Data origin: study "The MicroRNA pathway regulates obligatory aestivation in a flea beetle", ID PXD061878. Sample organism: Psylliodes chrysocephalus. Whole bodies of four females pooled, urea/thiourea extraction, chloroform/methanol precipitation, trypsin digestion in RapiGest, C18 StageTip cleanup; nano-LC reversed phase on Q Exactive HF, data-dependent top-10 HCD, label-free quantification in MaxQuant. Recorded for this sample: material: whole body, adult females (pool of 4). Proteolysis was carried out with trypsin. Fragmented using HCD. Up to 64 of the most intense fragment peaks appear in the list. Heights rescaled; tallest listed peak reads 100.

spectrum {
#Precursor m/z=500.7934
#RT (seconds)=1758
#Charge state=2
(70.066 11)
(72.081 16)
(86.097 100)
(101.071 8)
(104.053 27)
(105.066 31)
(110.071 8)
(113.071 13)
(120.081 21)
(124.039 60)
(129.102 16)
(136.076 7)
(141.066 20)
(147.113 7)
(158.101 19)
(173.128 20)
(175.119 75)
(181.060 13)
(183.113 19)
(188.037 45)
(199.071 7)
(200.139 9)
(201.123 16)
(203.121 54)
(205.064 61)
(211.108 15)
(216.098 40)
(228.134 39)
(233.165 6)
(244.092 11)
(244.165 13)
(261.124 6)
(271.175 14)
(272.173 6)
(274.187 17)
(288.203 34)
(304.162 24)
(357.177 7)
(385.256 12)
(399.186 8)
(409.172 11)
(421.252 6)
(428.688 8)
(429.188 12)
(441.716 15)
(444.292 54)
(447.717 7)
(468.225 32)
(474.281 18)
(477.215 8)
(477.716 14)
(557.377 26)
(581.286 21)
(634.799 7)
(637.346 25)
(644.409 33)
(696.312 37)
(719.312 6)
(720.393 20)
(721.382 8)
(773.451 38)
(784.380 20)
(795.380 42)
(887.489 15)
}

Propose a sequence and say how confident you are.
{"LNESIGIVR": "almost certain, 99%"}

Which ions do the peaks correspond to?
V immonium at 72.081, L/I immonium at 86.097, y1 at 175.119, a2 at 200.139, b2-NH3 at 211.108, b2 at 228.134, y2 at 274.187, b3 at 357.177, y4 at 444.292, y5 at 557.377, y6 at 644.409, y7 at 773.451, y8 at 887.489
Apparently also in the isolation window: GM[+15.9949]VDC[+57.0215]FVR/2 at m/z 500.22, with b2 at 205.064, y3 at 421.252, y4 at 581.286, y5 at 696.312, y6 at 795.380